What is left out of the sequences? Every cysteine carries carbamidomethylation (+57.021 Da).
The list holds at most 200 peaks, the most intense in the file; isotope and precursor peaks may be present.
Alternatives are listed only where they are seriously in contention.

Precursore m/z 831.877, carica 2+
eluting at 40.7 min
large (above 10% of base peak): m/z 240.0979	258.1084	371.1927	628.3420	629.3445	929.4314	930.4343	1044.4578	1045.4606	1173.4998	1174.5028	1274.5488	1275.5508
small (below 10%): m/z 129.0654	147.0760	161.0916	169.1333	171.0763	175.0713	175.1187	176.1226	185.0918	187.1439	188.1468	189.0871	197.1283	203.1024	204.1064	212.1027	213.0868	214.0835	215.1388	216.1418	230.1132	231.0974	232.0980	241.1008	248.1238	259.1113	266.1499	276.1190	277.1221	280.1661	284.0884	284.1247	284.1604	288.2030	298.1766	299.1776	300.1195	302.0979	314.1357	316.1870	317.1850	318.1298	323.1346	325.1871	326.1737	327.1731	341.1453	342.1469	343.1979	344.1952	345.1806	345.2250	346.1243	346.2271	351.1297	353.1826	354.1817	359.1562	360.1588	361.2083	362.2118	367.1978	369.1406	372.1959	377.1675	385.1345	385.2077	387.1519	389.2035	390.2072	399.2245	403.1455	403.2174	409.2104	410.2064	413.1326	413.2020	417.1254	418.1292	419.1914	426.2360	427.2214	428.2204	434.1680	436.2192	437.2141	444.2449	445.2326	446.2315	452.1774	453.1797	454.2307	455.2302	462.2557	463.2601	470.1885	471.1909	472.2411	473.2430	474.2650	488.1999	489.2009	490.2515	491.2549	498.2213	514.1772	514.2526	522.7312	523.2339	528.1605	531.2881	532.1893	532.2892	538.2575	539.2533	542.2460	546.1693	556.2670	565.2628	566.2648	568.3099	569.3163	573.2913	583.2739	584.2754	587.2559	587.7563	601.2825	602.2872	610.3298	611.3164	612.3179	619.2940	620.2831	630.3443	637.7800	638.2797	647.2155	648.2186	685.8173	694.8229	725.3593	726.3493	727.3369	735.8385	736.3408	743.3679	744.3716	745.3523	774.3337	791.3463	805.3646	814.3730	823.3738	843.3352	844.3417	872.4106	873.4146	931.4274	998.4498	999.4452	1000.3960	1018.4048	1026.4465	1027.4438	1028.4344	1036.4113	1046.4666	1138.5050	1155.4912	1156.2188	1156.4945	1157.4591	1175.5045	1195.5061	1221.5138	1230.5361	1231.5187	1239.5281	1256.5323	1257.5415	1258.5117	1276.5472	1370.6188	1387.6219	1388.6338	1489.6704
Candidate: SSTITEDGEDPGEGLR (very strong)
Modified residues: none; Calculated monoisotopic mass: 1661.7380 Da; Matched intensity: 58%; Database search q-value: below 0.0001; From protein: Uncharacterized protein (KIW84_030279, A0A9D5AZ73); Position in protein: 267-282; Measured neutral mass: 1661.739 Da; Residues the ladder does not order: none
Interpreted peaks: y6+ = 628.3420; y6+ isotope = 629.3445; b3-H2O+ = 258.1084; y10+ = 1044.4578; y12+ = 1274.5488; y9+ = 929.4314; y11+ = 1173.4998; b4-H2O+ = 371.1927; internal TI-CO = 187.1439; y3+ = 345.2250; y7+ = 743.3679; b3+ = 276.1190; y7+ isotope = 744.3716; b3-H2O+ isotope = 259.1113; internal TI = 215.1388; internal PGEGL = 454.2307; b5-H2O+ = 472.2411; y8+ isotope = 873.4146; y1+ = 175.1187; b5+ = 490.2515; y8+ = 872.4106; a4+ = 361.2083; internal TE = 231.0974; b4-H2O+ isotope = 372.1959; b4+ = 389.2035; internal TIT-H2O = 298.1766; internal TIT = 316.1870; internal TE-CO = 203.1024; y11-H2O+ = 1155.4912; internal PGEG = 341.1453; b6-H2O+ = 601.2825; internal TI-H2O = 197.1283; y3+ isotope = 346.2271; y6-NH3+ = 611.3164; internal DP = 213.0868; internal PGEGL isotope = 455.2302; internal DGED = 417.1254; b5-H2O+ isotope = 473.2430; b5+ isotope = 491.2549; y12-H2O+ = 1256.5323; y10-H2O+ = 1026.4465; b6-H2O+ isotope = 602.2872; y5+ = 531.2881; internal TITE = 445.2326; b6+ = 619.2940; b2+ = 175.0713; b4+ isotope = 390.2072; y6-NH3+ isotope = 612.3179; a3+ = 248.1238; y13+ = 1387.6219; internal ST-H2O = 171.0763; y6-H2O+ = 610.3298; internal TI isotope = 216.1418; internal TI-CO isotope = 188.1468; y4+ = 474.2650; y6+ 2nd isotope = 630.3443; a4+ isotope = 362.2118; b3+ isotope = 277.1221; y12++ = 637.7800; a2+ = 147.0760; y5+ isotope = 532.2892; a5+ = 462.2557; y2+ = 288.2030; internal PGEG isotope = 342.1469; internal TEDG = 403.1455; internal ST = 189.0871; internal TE isotope = 232.0980; y13-NH3+ = 1370.6188; internal EDG = 302.0979; internal PGE = 284.1247; internal TED = 346.1243; internal TIT-H2O isotope = 299.1776; internal DP-CO = 185.0918; y7-H2O+ = 725.3593; y11++ = 587.2559; internal TITE isotope = 446.2315; y14-H2O++ = 735.8385; internal EDG-H2O = 284.0884; internal DGED isotope = 418.1292; internal ST-CO = 161.0916; y1+ isotope = 176.1226; a5+ isotope = 463.2601; internal STIT = 403.2174; b8+ = 791.3463; y10++ = 522.7312; internal TE-CO isotope = 204.1064

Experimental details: Taxonomy: Lathyrus oleraceus. Sample details: material: chloroplast membrane fraction; extract: sucrose gradient membrane fraction, in-gel tryptic digest. Proteins were subjected to digestion with trypsin. The mass spectrometer was Orbitrap Eclipse.